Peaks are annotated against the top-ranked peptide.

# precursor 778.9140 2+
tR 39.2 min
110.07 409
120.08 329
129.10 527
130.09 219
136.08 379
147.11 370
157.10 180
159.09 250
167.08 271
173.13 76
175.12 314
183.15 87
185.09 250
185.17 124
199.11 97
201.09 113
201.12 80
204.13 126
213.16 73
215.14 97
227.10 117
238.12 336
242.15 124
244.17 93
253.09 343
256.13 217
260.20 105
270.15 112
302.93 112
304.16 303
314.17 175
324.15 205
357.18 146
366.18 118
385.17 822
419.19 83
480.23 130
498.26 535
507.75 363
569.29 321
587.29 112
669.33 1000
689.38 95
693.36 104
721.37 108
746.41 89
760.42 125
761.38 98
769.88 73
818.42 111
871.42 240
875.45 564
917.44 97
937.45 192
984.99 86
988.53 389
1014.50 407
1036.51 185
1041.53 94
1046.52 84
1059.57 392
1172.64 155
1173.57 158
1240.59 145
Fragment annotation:
385.17 b4+
875.45 y8+
498.26 b5+
129.10 y1-H2O+
1059.57 y10+
988.53 y9+
147.11 y1+
238.12 b3-H2O+
569.29 b6+
167.08 b2-H2O+
185.09 b2+
130.09 y1-NH3+
256.13 b3+
157.10 a2+
314.17 AEL internal
357.18 a4+
242.15 ALG internal
818.42 y7+
260.20 y2+
689.38 y6+
Peptide call: (+26)-ASAELALGENSEVLK (0.85)
Mods: an acetaldehyde adduct on the N-terminus
Calculated monoisotopic mass: 1555.8094 Da
Share of listed intensity explained: 43%
Backbone bonds with an ion: 10 of 14
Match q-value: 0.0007
Protein match: Aspartate aminotransferase, mitochondrial (GOT2, P00505)
Protein positions: 108-122
Measured neutral mass: 1555.813 Da
Order not shown by the fragments: A1-S2, N10-V13

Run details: The material is from Homo sapiens. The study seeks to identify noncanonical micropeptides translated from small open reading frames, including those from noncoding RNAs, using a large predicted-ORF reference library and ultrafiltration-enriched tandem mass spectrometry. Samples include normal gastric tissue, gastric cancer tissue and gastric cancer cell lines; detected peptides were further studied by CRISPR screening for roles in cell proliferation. Protease used: trypsin. Spectra were recorded on Orbitrap Fusion Lumos using HCD fragmentation.